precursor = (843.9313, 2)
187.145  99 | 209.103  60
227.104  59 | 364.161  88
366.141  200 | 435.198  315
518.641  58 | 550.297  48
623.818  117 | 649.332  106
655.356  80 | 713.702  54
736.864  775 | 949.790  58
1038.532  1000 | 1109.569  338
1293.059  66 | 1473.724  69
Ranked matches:
  TLPEHAPASQPQSPAR [strong]
Mods: none | Calculated monoisotopic mass: 1685.8485 Da | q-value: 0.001 | Source protein: Ferrochelatase (hemH, A1B576) | Taxon: Paracoccus denitrificans
Labelled peaks:
a2	187.145
internal HA	209.103
internal PE	227.104
internal PEH	364.161
internal PEHA	435.198
y12²⁺	623.818
b6	649.332
y6	655.356
y14²⁺	736.864
y10	1038.532
y11	1109.569

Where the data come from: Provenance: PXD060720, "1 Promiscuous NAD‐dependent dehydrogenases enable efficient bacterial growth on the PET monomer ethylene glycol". This sample is of Paracoccus denitrificans SD1 origin. The sample: material: cells. Enzyme: trypsin. The spectra come from Orbitrap Exploris 480, and fragmentation was by HCD.